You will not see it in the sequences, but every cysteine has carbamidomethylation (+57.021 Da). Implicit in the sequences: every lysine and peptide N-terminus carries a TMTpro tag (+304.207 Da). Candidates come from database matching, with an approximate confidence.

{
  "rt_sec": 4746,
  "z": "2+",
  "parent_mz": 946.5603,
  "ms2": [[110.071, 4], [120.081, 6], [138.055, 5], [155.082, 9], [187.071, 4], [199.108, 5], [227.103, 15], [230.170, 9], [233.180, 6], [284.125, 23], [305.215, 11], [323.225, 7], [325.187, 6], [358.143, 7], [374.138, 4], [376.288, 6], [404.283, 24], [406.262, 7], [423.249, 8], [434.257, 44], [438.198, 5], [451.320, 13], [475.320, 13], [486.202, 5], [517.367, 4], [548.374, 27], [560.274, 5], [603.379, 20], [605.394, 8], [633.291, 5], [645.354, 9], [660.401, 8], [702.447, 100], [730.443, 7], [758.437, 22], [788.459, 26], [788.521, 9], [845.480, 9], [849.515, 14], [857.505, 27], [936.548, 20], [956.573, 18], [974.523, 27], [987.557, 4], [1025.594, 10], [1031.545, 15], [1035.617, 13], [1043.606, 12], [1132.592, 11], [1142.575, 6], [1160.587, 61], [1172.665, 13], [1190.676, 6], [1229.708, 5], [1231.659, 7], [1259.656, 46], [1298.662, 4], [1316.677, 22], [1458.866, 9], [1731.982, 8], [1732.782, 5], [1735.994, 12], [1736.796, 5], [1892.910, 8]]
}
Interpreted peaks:
451.32  y(1) +K
548.37  y(2) +P
605.39  y(3) +G
702.45  y(4) +P
849.52  y(5) +F
936.55  y(6) +S
1035.62  y(7) +V
1458.87  y(11)
434.26  b(1) +E
645.35  b(3) +PN
758.44  b(4) +L
857.51  b(5) +V
956.57  b(6) +V
1043.61  b(7) +S
1190.68  b(8) +F
1025.59  b(7)-H2O
1172.67  b(8)-H2O
406.26  a(1)
730.44  a(4)
155.08  int. PG
325.19  int. PNL
120.08  imm. F
305.22  tag ion
What it could be:
- EPNLVVSFPGPK (confident)
Mods: only the fixed ones; Precursor error: -0.2 ppm; Matched intensity: 46%; Cleavages seen: 10 of 11; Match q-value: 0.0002; Measured neutral mass: 1891.106 Da; Residues the ladder does not order: P2-N3

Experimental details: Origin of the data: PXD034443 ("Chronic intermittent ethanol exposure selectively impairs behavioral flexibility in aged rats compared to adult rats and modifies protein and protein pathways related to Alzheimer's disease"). Organism(s): Rattus norvegicus. Experimental condition: material: hippocampus; time: aged (70 weeks old at start); tmt mix: ethanol gavage and water gavage rats; fraction: 10. Enzymatic digestion was performed using trypsin. Instrument of acquisition: Q Exactive HF.